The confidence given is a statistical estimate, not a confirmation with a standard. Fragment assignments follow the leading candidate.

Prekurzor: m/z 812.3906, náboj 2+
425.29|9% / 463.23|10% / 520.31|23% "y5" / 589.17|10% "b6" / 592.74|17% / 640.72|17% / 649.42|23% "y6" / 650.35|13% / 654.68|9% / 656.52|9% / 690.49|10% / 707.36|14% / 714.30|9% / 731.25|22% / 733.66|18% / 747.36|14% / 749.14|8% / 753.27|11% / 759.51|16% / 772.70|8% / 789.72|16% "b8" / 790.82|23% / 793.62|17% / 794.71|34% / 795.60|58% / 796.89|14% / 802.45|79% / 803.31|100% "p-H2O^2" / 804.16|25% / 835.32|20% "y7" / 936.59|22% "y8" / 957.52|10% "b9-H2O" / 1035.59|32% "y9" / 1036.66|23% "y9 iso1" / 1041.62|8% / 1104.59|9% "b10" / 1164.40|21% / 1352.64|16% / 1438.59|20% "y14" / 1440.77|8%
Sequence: [Carbamidomethyl]-KSSTGAVTWESGSNR, probability 35%

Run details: The origin of the sample is Serendipita vermifera MAFF 305830. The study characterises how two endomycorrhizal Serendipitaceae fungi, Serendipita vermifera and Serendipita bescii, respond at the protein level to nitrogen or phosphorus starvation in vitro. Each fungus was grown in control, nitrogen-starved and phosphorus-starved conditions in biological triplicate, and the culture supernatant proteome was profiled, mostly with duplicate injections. Sample conditions: method: 2D LC-MS/MS, LTQ Orbitrap. The peptides result from digestion with trypsin. Fragments were measured at unit resolution, so match them within 0.5 m/z.